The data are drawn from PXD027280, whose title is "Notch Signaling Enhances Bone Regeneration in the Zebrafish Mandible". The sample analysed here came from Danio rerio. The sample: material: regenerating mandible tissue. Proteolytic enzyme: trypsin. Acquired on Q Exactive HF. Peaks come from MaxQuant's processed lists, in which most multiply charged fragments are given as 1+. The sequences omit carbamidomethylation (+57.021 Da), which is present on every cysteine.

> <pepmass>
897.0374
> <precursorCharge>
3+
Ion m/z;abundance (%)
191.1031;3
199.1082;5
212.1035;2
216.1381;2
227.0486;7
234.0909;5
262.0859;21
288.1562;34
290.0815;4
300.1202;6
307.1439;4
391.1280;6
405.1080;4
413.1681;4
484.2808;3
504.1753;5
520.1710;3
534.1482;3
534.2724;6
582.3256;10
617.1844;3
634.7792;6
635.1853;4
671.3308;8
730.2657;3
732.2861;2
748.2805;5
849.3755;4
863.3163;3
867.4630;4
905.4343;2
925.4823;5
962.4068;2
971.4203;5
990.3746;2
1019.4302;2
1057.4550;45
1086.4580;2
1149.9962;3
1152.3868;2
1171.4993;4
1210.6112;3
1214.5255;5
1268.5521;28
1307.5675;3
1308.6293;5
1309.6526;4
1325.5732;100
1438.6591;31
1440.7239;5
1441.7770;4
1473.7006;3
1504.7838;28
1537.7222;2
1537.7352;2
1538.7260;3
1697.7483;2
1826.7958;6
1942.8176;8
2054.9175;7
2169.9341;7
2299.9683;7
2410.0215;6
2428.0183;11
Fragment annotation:
212.1035  internal PN
234.0909  a2+
262.0859  b2+
290.0815  internal CE
307.1439  y2+
391.1280  b3+
405.1080  internal DEC
504.1753  internal DECV
520.1710  b4+
534.1482  internal CEED
534.2724  y5+
617.1844  b5-H2O+
634.7792  y11++
671.3308  y6+
730.2657  b6-H2O+
748.2805  b6+
849.3755  y15++
863.3163  b7+
962.4068  y17-H2O++
971.4203  y17++
1057.4550  y9+
1149.9962  y20++
1152.3868  b9+
1171.4993  y10+
1214.5255  y21++
1268.5521  y11+
1307.5675  y12-H2O+
1325.5732  y12+
1438.6591  y13+
1537.7222  y14+
1538.7260  y14+ M+1
1697.7483  y15+
1826.7958  y16+
2054.9175  y18+
2169.9341  y19+
2410.0215  y21-H2O+
2428.0183  y21+
Hits:
1. TCEEDIDECVIGPNPCEHGGLCK [almost certain]
Modified residues: only the fixed ones
Elemental formula: C107H169N31O42S4
Calculated mass: 2688.0924 Da
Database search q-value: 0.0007
Protein's organism: Danio rerio
Observed mass: 2688.090 Da